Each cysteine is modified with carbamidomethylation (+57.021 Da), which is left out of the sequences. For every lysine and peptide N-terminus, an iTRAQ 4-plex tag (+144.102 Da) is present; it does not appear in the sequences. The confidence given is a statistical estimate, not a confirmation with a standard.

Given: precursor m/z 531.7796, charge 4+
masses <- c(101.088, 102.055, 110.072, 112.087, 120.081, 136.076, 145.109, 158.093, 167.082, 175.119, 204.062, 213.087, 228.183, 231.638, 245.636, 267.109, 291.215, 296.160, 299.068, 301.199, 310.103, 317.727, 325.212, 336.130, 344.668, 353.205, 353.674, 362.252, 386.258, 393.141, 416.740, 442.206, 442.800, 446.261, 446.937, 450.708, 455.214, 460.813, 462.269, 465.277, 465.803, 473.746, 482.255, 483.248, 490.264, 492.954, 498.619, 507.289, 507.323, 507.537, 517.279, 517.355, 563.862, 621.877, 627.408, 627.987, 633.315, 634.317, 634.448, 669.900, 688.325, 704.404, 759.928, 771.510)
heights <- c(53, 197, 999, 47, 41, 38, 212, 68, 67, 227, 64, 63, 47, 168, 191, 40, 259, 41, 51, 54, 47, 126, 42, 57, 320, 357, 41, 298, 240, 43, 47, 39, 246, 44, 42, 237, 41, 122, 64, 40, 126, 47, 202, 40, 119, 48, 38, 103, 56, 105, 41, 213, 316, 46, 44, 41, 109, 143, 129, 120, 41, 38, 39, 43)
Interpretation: AHHES(+79.97)PDLELHKAK - near certain, 99%
PTMs: phosphorylation on S5
Elemental formula: C82[13C]9H147N25[15N]3O28P
Monoisotopic mass: 2123.0890 Da
Explained intensity: 65%
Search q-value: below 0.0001
Protein match: BUD13 homolog (Bud13, Q8R149)
Taxon: Mus musculus
Observed mass: 2123.089 Da
Ion assignments: 102.055 is Imm-E | 110.072 is Imm-H | 145.109 is tag ion | 213.087 is int(PD) | 245.636 is b3²⁺ | 267.109 is int(HE) | 291.215 is y1 | 317.727 is y3²⁺ | 325.212 is a2 | 344.668 is b5-H3PO4²⁺ | 353.205 is b2 | 362.252 is y2 | 386.258 is y4²⁺ | 442.800 is y5²⁺ | 446.937 is y9³⁺ | 450.708 is b7-H3PO4²⁺ | 455.214 is int(PDLE) | 462.269 is a3 | 490.264 is b3 | 507.289 is prec-H3PO4⁴⁺ | 507.323 is y6²⁺ | 507.537 is prec-H3PO4⁴⁺ 13C | 563.862 is y7²⁺ | 634.448 is y3 | 669.900 is y9²⁺ | 688.325 is b5-H3PO4 | 771.510 is y4

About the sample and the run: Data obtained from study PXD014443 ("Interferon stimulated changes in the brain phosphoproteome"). Sample organism: Mus musculus. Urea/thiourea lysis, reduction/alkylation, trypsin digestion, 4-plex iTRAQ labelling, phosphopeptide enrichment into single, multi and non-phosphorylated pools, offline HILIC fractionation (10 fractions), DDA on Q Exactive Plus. Conditions of this sample: material: primary astrocytes; extract: singly phosphorylated peptides; fraction: 2. Proteins were cut into peptides with trypsin.